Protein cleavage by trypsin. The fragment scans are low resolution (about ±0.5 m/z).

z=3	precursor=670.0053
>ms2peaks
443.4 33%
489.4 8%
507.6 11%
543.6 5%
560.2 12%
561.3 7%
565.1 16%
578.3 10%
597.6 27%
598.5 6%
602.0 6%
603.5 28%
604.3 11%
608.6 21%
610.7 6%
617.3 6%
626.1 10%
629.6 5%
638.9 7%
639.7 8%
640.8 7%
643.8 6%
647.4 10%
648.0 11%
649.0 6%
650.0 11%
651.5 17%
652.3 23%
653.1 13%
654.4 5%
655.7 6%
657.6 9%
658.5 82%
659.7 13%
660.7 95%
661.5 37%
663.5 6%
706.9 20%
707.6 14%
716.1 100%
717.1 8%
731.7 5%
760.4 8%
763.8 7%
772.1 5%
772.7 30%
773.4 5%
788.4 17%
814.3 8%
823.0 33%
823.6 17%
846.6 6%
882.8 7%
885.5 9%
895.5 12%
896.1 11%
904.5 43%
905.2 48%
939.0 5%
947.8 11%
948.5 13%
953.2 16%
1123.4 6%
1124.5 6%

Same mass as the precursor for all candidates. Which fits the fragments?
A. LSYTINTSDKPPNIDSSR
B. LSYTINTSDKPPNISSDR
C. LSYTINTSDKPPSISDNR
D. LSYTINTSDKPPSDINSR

The answer is D, LSYTINTSDKPPSDINSR. How many b and y ions match? 16 for A, 16 for B, 17 for C and 19 for D.

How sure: confident
Fragment annotation: y7 788.4, y8 885.5, y8^2 443.4, y9^2 507.6, y10^2 565.1, y11^2 608.6, y12^2 658.5, y13^2 716.1, y14^2 772.7, y15^2 823.0, y16^2 904.5, y16^3 603.5, y17^2 947.8, b5 578.3, b10 1123.4, b14^2 760.4, y4 or b9-H2O^2 489.4